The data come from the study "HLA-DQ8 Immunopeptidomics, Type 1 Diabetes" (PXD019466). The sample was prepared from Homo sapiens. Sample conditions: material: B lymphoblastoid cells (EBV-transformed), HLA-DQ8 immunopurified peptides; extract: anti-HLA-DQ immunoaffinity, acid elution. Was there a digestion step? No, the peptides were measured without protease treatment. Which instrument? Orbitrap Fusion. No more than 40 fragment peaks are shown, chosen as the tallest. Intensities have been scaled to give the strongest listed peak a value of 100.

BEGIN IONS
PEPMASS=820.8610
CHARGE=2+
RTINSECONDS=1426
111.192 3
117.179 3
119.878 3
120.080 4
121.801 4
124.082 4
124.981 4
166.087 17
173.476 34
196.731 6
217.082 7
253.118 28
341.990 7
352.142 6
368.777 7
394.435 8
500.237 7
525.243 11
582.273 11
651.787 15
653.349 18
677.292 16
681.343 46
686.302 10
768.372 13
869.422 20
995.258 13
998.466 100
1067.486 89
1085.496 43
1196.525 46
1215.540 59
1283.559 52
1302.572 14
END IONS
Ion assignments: 120.080 imm F, 166.087 y1, 217.082 int. ES, 253.118 y2, 582.273 b6, 653.349 a7, 681.343 b7, 768.372 b8, 869.422 b9, 998.466 b10, 1067.486 b11-H2O, 1085.496 b11, 1196.525 b12-H2O, 1283.559 b13-H2O
Ranked matches:
* RGGHSSVSTESESSSF	0.99
Mods: none
Formula: C65H101N21O29
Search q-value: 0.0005
From protein: C-X-C chemokine receptor type 4 (CXCR4, P61073)
Location: 334-349
Residues whose order the peaks leave open: R1-S6, E12-S14